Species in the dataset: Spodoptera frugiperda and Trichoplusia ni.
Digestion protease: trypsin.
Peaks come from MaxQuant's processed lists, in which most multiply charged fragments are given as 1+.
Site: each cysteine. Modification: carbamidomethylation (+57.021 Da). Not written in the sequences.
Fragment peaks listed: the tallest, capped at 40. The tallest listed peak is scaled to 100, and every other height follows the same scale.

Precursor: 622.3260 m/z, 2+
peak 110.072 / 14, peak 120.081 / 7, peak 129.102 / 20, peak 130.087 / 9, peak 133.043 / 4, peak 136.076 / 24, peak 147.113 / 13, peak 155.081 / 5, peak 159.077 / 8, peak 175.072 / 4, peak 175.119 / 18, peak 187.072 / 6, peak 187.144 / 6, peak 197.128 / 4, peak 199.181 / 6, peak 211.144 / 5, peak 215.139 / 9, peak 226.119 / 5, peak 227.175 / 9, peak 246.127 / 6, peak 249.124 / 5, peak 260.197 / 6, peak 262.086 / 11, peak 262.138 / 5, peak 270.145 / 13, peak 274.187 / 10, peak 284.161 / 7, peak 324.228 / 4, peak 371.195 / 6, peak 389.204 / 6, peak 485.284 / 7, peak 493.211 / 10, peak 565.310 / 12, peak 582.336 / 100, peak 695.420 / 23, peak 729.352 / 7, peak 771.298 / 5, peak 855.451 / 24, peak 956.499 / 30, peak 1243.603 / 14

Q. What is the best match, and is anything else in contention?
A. SSITCLPPNVR
Chance of being right: 99%

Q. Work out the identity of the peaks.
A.
| m/z | ion |
|---|---|
| 133.043 | Imm-C(cam) |
| 175.072 | b(2) |
| 175.119 | y(1) |
| 187.144 | IT-CO internal |
| 197.128 | IT-H2O internal |
| 211.144 | LP internal |
| 215.139 | IT internal |
| 262.086 | TC internal |
| 270.145 | b(3)-H2O |
| 274.187 | y(2) |
| 371.195 | b(4)-H2O |
| 389.204 | b(4) |
| 485.284 | y(4) |
| 565.310 | y(5)-NH3 |
| 582.336 | y(5) |
| 695.420 | y(6) |
| 855.451 | y(7) |
| 956.499 | y(8) |

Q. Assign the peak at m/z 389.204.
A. Ion b(4) is the peak at m/z 389.204: the first 4 residues (SSIT), charge 1+.